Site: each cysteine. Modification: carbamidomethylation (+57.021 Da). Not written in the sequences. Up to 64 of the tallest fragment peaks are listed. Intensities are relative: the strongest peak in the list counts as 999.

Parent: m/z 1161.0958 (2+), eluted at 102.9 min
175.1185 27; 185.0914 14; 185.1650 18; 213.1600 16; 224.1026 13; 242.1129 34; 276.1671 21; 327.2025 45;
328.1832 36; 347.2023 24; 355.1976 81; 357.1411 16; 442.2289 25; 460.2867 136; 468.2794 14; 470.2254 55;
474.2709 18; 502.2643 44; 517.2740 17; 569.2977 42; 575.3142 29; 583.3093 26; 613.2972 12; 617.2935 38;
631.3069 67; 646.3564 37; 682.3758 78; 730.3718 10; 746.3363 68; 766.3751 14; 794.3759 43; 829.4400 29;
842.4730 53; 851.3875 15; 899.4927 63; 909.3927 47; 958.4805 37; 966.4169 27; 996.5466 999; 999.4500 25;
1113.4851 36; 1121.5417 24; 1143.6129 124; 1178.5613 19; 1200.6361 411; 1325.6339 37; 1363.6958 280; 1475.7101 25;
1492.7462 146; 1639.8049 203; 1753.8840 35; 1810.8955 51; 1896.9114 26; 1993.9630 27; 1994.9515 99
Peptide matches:
1) IVDPSGLFEYGFPGPVADLATR (near certain, 99%)
Modified residues: none
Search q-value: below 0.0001
Source protein: Endonuclease (SMACR_00121, A0A8S8ZVN5)
Residues: 77-98
Taxon: Sordaria macrospora
Order not shown by the fragments: I1-V2, S5-G6, P15-V16
Explained peaks: y1 175.1185, PS internal 185.0914, a2 185.1650, b2 213.1600, PSG-H2O internal 224.1026, PSG internal 242.1129, y2 276.1671, b3 328.1832, y3 347.2023, PSGL internal 355.1976, DPSG internal 357.1411, y4 460.2867, PSGLF internal 502.2643, b6 569.2977, y5 575.3142, PSGLFE internal 631.3069, y6 646.3564, b7 682.3758, b8 829.4400, y8 842.4730, y9 899.4927, b9 958.4805, y10 996.5466, b10 1121.5417, y11 1143.6129, b11 1178.5613, y12 1200.6361, b12 1325.6339, y13 1363.6958, y14-NH3 1475.7101, y14 1492.7462, y15 1639.8049, y18 1896.9114, y19 1993.9630

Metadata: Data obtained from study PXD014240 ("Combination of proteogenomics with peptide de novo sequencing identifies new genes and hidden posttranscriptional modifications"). The specimen is from Sordaria macrospora. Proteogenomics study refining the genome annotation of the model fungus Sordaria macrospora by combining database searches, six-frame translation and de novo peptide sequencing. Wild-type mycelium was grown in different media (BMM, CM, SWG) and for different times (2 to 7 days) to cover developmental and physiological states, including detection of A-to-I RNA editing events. Recorded for this sample: strain: R19027 (wild type); genotype: wild type; genome: PRJNA391581; material: mycelium; time: 7 days; medium: BMM liquid medium; method: trypsin digestion, pH 8. Proteins were proteolysed with trypsin.